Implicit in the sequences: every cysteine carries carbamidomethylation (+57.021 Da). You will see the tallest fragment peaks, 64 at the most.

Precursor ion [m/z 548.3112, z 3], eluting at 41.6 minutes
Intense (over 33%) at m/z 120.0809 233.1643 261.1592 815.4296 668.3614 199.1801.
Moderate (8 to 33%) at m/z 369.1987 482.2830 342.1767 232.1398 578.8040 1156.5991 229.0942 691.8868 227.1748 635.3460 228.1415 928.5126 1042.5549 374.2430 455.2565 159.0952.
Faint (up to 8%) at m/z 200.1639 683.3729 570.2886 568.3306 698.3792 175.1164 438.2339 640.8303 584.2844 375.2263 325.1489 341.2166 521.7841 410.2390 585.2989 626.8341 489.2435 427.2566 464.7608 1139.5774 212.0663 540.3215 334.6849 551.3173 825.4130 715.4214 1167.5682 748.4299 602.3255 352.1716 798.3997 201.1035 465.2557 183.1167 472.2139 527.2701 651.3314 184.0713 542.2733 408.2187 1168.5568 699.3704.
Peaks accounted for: imm. F = 120.0809, y1 = 175.1164, LL-28 internal = 199.1801, LL internal = 227.1748, NN internal = 229.0942, y2 = 232.1398, a2 = 233.1643, b2 = 261.1592, y5^2+ = 334.6849, LIN internal = 341.2166, INN internal = 342.1767, y3-17 = 352.1716, y3 = 369.1987, b3 = 374.2430, y6^2+ = 408.2187, y7^2+ = 464.7608, y4-17 = 465.2557, y4 = 482.2830, NNLF internal = 489.2435, y8^2+ = 521.7841, y9-17^2+ = 570.2886, y9^2+ = 578.8040, y10-17^2+ = 626.8341, y10^2+ = 635.3460, y5-17 = 651.3314, y5 = 668.3614, y11-17^2+ = 683.3729, y11^2+ = 691.8868, b6-17 = 698.3792, y12^2+ = 748.4299, y6-17 = 798.3997, y6 = 815.4296, y7 = 928.5126, y8 = 1042.5549, y9-17 = 1139.5774, y9 = 1156.5991
Candidate sequences:
* FLLINNLFWLHGR 0.99
Precursor mass error: -1.6 ppm
Cleavages seen: 12 of 12
Protein's organism: Escherichia coli
Order not shown by the fragments: none

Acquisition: Sampled organism(s): Escherichia coli. Conditions of this sample: material: cells; extract: insoluble protein aggregates (detergent-washed pellet). Digested with trypsin. Mass spectrometer used: Q Exactive HF.